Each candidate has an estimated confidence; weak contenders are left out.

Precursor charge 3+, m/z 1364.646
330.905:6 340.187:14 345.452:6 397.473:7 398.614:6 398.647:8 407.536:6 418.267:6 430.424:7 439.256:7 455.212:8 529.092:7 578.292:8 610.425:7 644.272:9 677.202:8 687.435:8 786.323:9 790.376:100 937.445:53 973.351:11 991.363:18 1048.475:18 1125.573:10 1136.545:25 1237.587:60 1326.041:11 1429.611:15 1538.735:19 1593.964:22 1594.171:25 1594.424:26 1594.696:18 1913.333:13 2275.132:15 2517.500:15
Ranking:
- IC[+57.0215]ETEDDQPIEVPLEDDDTLLLSTLTAQFPDC[+57.0215]TGLK (high, 90%)
Modified residues: carbamidomethylation on C2 and carbamidomethylation on C32 | Elemental formula: C175H279N41O67S2 | Calculated mass: 4090.9126 Da | Matched intensity: 61% | Bond coverage: 9 of 35 | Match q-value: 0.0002 | Neutral mass: 4090.916 Da
Annotated peaks: 340.187 [int PIE], 418.267 [y4+], 439.256 [int PIEV], 455.212 [int PLED], 578.292 [y5+], 644.272 [int PDC[+57.0215]TGL], 790.376 [y7+], 937.445 [y8+], 973.351 [b8-H2O+], 991.363 [b8+], 1048.475 [y9-NH3+], 1136.545 [y10+], 1237.587 [y11+], 1429.611 [b12+], 1538.735 [y14+]

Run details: The sample was prepared from Schistosoma mansoni. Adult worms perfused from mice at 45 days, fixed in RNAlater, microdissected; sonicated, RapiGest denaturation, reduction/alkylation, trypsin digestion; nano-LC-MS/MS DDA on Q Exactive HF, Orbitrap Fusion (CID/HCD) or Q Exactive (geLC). Enzyme used for proteolysis: trypsin.